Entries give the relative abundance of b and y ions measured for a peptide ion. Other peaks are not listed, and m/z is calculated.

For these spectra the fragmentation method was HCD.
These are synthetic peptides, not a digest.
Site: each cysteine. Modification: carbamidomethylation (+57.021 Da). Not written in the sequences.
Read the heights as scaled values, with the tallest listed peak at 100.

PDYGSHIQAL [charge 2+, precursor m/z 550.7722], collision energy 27
m/z 132.102 (I 78) y1
m/z 203.139 (I 41) y2
m/z 213.087 (I 100) b2
m/z 329.135 (I 13) b6 2+
m/z 331.198 (I 18) y3
m/z 376.150 (I 15) b3
m/z 385.677 (I 7) b7 2+
m/z 449.706 (I 44) b8 2+
m/z 485.225 (I 18) b9 2+
m/z 520.204 (I 4) b5
m/z 657.263 (I 34) b6
m/z 725.394 (I 15) y7
m/z 770.347 (I 28) b7
m/z 888.457 (I 19) y8
m/z 898.405 (I 9) b8

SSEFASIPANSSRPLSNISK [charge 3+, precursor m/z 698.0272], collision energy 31
m/z 147.113 (I 3) y1
m/z 175.071 (I 6) b2
m/z 234.145 (I 9) y2
m/z 304.114 (I 10) b3
m/z 347.229 (I 2) y3
m/z 451.182 (I 4) b4
m/z 522.219 (I 2) b5
m/z 548.304 (I 1) y5
m/z 601.828 (I 2) y11 2+
m/z 637.347 (I 2) y12 2+
m/z 685.873 (I 100) y13 2+
m/z 742.415 (I 11) y14 2+
m/z 758.441 (I 2) y7
m/z 785.931 (I 20) y15 2+
m/z 821.450 (I 20) y16 2+
m/z 894.984 (I 9) y17 2+
m/z 959.505 (I 1) y18 2+
m/z 1088.606 (I 1) y10
m/z 1202.649 (I 2) y11
m/z 1273.686 (I 2) y12
m/z 1370.739 (I 12) y13

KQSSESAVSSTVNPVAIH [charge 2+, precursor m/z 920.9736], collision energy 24
m/z 156.077 (I 100) y1
m/z 269.161 (I 33) y2
m/z 340.198 (I 22) y3
m/z 536.319 (I 44) y5
m/z 650.362 (I 22) y6
m/z 718.337 (I 11) b7
m/z 786.897 (I 22) b16 2+
m/z 817.405 (I 44) b8
m/z 843.439 (I 11) b17 2+
m/z 856.926 (I 22) y17 2+
m/z 904.437 (I 22) b9
m/z 1024.542 (I 44) y10
m/z 1123.611 (I 11) y11
m/z 1191.585 (I 11) b12
m/z 1305.628 (I 22) b13

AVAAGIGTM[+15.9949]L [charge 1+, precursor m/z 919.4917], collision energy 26
m/z 171.113 (I 4) b2
m/z 242.150 (I 15) b3
m/z 279.137 (I 50) y2
m/z 313.187 (I 24) b4
m/z 370.208 (I 77) b5
m/z 380.185 (I 31) y3
m/z 437.206 (I 71) y4
m/z 483.293 (I 89) b6
m/z 540.314 (I 26) b7
m/z 550.291 (I 57) y5
m/z 607.312 (I 100) y6
m/z 641.362 (I 36) b8
m/z 678.349 (I 77) y7
m/z 749.386 (I 56) y8
m/z 788.397 (I 30) b9
m/z 848.455 (I 2) y9